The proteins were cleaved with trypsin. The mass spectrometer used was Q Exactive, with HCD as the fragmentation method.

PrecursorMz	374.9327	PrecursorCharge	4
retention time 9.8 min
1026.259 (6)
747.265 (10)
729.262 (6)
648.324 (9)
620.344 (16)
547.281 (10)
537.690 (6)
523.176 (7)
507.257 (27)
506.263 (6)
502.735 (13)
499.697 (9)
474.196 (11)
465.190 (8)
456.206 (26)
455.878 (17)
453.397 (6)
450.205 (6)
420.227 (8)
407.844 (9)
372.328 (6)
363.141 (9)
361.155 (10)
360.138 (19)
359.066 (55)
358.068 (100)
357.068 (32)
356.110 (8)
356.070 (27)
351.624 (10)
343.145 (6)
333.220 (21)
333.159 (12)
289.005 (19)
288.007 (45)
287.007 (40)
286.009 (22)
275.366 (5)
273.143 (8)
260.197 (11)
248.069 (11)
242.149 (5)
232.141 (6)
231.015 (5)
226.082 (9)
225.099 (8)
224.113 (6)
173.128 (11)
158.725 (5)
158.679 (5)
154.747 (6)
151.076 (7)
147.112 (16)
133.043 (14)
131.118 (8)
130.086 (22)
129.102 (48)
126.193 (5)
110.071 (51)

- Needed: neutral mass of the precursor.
  It is 1495.702 Da, since (m/z − 1.00728) × 4 gives that value.

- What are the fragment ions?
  {"H immonium": 110.071, "y1-H2O": 129.102, "y1-NH3": 130.086, "C(cam) immonium": 133.043, "y1": 147.112, "b2": 242.149, "y2": 260.197, "y3": 420.227, "y8^2+": 502.735, "y4": 507.257, "y5": 620.344}

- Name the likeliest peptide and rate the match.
  IQNHC[Carbamidomethyl]SHLSC[Carbamidomethyl]LK (99%)

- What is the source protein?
  Myrosinase 4 (TGG4, Q8GRX1, Arabidopsis thaliana), residues 441 to 452 (other genes whose proteins hold it: 8).